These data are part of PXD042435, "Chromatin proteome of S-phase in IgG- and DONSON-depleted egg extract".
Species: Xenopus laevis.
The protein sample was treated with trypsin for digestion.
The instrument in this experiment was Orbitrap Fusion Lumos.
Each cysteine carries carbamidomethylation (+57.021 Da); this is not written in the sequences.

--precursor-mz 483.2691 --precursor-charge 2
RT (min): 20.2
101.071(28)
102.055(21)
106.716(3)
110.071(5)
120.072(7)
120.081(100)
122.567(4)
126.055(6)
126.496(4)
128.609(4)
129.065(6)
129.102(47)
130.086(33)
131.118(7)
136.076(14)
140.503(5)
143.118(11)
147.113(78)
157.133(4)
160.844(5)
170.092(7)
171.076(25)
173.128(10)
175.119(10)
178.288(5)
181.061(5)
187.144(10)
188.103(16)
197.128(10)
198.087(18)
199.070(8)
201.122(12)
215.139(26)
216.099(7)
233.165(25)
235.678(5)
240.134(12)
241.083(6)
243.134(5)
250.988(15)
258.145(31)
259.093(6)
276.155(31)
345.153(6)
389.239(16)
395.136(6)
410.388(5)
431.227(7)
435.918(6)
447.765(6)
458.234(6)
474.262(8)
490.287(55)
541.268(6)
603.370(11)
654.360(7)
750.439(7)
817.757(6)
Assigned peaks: [(101.071, "a1+"), (102.055, "imm E"), (120.081, "imm F"), (129.102, "y1-H2O+"), (130.086, "y1-NH3+"), (147.113, "y1+"), (187.144, "IT-CO internal"), (188.103, "a2+"), (197.128, "IT-H2O internal"), (198.087, "b2-H2O+"), (199.070, "b2-NH3+"), (215.139, "IT internal"), (216.099, "b2+"), (243.134, "LE internal"), (258.145, "y2-H2O+"), (276.155, "y2+"), (345.153, "b3-H2O+"), (389.239, "y3+"), (474.262, "precursor-H2O++"), (490.287, "y4+"), (603.370, "y5+"), (750.439, "y6+")]
Assignment: QSFITLEK - secure
Calculated mass: 964.5229 Da
Matched intensity: 67%
Protein: Replication timing regulatory factor 1 S homeolog (rif1.S, I6N3H5)
Observed mass: 964.524 Da